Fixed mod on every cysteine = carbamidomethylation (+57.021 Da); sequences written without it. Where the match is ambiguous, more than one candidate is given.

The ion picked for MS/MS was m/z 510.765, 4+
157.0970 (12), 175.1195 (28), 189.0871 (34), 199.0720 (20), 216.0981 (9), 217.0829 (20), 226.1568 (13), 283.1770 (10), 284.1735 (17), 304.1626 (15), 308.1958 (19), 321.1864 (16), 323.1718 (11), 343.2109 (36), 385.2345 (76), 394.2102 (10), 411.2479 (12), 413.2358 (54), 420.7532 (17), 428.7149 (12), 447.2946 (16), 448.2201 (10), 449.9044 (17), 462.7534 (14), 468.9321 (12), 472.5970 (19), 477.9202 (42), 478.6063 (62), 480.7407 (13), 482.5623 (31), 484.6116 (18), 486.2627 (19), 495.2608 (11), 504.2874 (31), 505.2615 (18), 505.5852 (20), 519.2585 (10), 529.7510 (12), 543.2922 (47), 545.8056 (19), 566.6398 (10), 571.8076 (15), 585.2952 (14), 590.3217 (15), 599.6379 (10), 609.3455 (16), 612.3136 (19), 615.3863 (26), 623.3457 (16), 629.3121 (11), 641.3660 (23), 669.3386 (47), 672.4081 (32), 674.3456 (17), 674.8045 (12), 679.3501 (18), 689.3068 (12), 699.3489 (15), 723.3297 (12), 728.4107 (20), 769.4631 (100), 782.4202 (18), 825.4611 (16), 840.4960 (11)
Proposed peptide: DTQAEKQEQAAAPGPAATKK (prob. 0.90)
Intensity explained: 29% | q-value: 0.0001 | Source protein: Cell cycle exit and neuronal differentiation protein 1 (Cend1, Q9JKC6) | Location: 43-62 | Protein's organism: Mus musculus | Neutral mass: 2039.031 Da | Order taken from the database: D1-T2, Q3-A11, P15-A16, A17-K20
Assignments:
| m/z | ion |
|---|---|
| 447.2946 | y4 |
| 615.3863 | y6 |
| 308.1958 | y6 2+ |
| 672.4081 | y7 |
| 769.4631 | y8 |
| 385.2345 | y8 2+ |
| 840.4960 | y9 |
| 420.7532 | y9 2+ |
| 217.0829 | b2 |
| 199.0720 | b2-H2O |
| 189.0871 | a2 |
| 323.1718 | int. APGP |
| 394.2102 | int. PGPAA |
| 495.2608 | int. PGPAAT |

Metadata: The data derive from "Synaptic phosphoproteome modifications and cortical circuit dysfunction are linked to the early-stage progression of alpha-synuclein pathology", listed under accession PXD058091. The sample analysed here came from Mus musculus. Experimental condition: strain: C57; material: sensorimotor cortex homogenate; treatment: monomeric alpha-synuclein (control); time: 3 months post-injection; extract: phosphopeptide enrichment (PolyMAC). The peptides result from digestion with trypsin. Tandem mass spectra were obtained on Orbitrap Fusion Lumos by means of HCD fragmentation.